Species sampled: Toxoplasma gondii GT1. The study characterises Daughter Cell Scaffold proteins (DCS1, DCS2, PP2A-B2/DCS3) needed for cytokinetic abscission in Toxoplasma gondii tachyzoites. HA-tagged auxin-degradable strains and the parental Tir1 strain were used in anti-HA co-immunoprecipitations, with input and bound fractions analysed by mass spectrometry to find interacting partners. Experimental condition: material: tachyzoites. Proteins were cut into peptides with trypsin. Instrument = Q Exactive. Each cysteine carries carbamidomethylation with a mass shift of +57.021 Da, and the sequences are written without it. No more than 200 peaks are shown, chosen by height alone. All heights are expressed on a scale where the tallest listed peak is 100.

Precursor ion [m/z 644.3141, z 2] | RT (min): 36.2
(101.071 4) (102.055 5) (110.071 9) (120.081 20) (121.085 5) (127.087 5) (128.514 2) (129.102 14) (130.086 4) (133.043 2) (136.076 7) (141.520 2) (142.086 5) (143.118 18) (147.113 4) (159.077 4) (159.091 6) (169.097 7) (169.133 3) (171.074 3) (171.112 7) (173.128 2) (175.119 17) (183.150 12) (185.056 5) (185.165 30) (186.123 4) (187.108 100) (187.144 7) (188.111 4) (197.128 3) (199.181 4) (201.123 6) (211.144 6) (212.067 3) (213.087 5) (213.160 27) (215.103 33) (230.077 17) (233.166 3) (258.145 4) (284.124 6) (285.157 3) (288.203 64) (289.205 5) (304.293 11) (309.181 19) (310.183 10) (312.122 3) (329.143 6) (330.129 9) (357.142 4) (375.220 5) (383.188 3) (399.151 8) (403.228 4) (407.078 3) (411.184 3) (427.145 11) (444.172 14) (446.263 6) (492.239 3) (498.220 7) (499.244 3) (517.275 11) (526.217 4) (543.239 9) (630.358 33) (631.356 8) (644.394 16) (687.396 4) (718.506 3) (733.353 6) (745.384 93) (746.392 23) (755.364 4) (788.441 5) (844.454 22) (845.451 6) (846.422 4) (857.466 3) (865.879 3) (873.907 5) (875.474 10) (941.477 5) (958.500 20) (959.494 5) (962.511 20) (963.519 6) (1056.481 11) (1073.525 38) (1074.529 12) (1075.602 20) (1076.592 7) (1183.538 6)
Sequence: DVDNVDLNDIR - secure, 99%
Error: +2.6 ppm | Explained intensity: 54% | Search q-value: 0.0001 | Species: Toxoplasma gondii | Observed mass: 1286.614 Da | Stretches of unproven order: D1-V2
Identified fragments: 175.12 [y1]; 187.11 [a2]; 188.11 [a2 iso1]; 215.10 [b2]; 230.08 [internal-DN]; 288.20 [y2]; 289.21 [y2 iso1]; 312.12 [b3-H2O]; 329.14 [internal-VDN]; 330.13 [b3]; 403.23 [y3]; 427.15 [b4-NH3]; 444.17 [b4]; 517.28 [y4]; 526.22 [b5-NH3]; 543.24 [b5]; 630.36 [y5]; 631.36 [y5 iso1]; 745.38 [y6]; 746.39 [y6 iso1]; 844.45 [y7]; 845.45 [y7 iso1]; 941.48 [y8-NH3]; 958.50 [y8]; 1073.53 [y9]; 1074.53 [y9 iso1]